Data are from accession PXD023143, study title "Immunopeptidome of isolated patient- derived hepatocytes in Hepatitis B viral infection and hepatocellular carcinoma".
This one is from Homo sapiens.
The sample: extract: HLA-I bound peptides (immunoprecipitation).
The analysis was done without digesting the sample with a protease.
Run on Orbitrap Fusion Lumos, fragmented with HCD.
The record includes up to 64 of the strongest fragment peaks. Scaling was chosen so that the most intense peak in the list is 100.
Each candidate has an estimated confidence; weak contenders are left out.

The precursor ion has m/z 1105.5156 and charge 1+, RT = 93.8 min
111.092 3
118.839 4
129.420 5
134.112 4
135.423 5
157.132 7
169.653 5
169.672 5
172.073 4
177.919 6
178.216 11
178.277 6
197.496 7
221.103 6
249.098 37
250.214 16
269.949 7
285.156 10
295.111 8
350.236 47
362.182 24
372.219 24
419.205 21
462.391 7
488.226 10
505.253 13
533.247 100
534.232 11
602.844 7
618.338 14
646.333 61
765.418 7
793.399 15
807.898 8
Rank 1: (pyro)-QHIGNIFM(ox)F
Chance of being right: 99%
PTMs: cyclisation to pyroglutamate on the N-terminus and oxidation on M8
Elemental formula: C52H72N12O13S
Calculated mass: 1104.5063 Da
Error: +1.9 ppm
Intensity explained: 60%
Cleavages seen: 6 of 8
Protein's organism: Homo sapiens
Precursor neutral mass: 1104.508 Da
Peaks accounted for:
111.092 3 ?
118.839 4 ?
129.420 5 ?
134.112 4 ?
135.423 5 ?
157.132 7 ?
169.653 5 ?
169.672 5 ?
172.073 4 internal GN
177.919 6 ?
178.216 11 ?
178.277 6 ?
197.496 7 ?
221.103 6 a2
249.098 37 b2
250.214 16 ?
269.949 7 ?
285.156 10 internal IGN
295.111 8 y2-H2O
350.236 47 ?
362.182 24 b3
372.219 24 ?
419.205 21 b4
462.391 7 ?
488.226 10 ?
505.253 13 a5
533.247 100 b5
534.232 11 ?
602.844 7 ?
618.338 14 a6
646.333 61 b6
765.418 7 ?
793.399 15 b7
807.898 8 ?